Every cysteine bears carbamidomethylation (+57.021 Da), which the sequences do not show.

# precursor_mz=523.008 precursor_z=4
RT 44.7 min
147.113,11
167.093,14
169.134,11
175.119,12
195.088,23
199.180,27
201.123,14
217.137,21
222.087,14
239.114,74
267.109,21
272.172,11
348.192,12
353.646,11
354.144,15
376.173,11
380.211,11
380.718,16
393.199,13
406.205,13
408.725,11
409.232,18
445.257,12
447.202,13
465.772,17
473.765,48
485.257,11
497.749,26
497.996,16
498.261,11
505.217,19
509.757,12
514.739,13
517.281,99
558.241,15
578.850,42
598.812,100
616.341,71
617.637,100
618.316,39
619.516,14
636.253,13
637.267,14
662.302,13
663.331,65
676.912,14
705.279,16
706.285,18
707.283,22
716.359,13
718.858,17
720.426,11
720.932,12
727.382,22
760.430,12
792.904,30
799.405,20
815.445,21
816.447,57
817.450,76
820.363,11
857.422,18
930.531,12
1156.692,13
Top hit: THHEMKEYSGFAGVSRPR
Probability: 0.99
Chemical formula: C90H137N29O27S
Bond coverage: 11 of 17
Protein match: Bcl-2-associated transcription factor 1 (BCLAF1, Q9NYF8)
Residues: 779-796
Residues the ladder does not order: T1-H2, F11-R16
Fragment annotation:
147.113,11 "n/a"
167.093,14 "n/a"
169.134,11 "n/a"
175.119,12 "y1"
195.088,23 "n/a"
199.180,27 "n/a"
201.123,14 "n/a"
217.137,21 "n/a"
222.087,14 "n/a"
239.114,74 "b2"
267.109,21 "int. HE"
272.172,11 "y2"
348.192,12 "n/a"
353.646,11 "n/a"
354.144,15 "n/a"
376.173,11 "b3"
380.211,11 "n/a"
380.718,16 "n/a"
393.199,13 "n/a"
406.205,13 "n/a"
408.725,11 "n/a"
409.232,18 "n/a"
445.257,12 "y8²⁺"
447.202,13 "b7²⁺"
465.772,17 "n/a"
473.765,48 "y9²⁺"
485.257,11 "y13³⁺"
497.749,26 "n/a"
497.996,16 "n/a"
498.261,11 "n/a"
505.217,19 "b4"
509.757,12 "n/a"
514.739,13 "n/a"
517.281,99 "y10²⁺"
558.241,15 "n/a"
578.850,42 "n/a"
598.812,100 "y11²⁺"
616.341,71 "n/a"
617.637,100 "y16³⁺"
618.316,39 "n/a"
619.516,14 "n/a"
636.253,13 "b5"
637.267,14 "n/a"
662.302,13 "n/a"
663.331,65 "y12²⁺"
676.912,14 "n/a"
705.279,16 "n/a"
706.285,18 "n/a"
707.283,22 "n/a"
716.359,13 "n/a"
718.858,17 "n/a"
720.426,11 "n/a"
720.932,12 "n/a"
727.382,22 "y13²⁺"
760.430,12 "n/a"
792.904,30 "y14²⁺"
799.405,20 "n/a"
815.445,21 "n/a"
816.447,57 "n/a"
817.450,76 "n/a"
820.363,11 "n/a"
857.422,18 "y15²⁺"
930.531,12 "n/a"
1156.692,13 "n/a"

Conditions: organism=Homo sapiens. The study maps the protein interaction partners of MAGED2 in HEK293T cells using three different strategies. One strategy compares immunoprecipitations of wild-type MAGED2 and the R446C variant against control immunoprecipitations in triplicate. Sample details: strain: HEK293T; material: cells. Digested with trypsin. Fragmentation was done with HCD.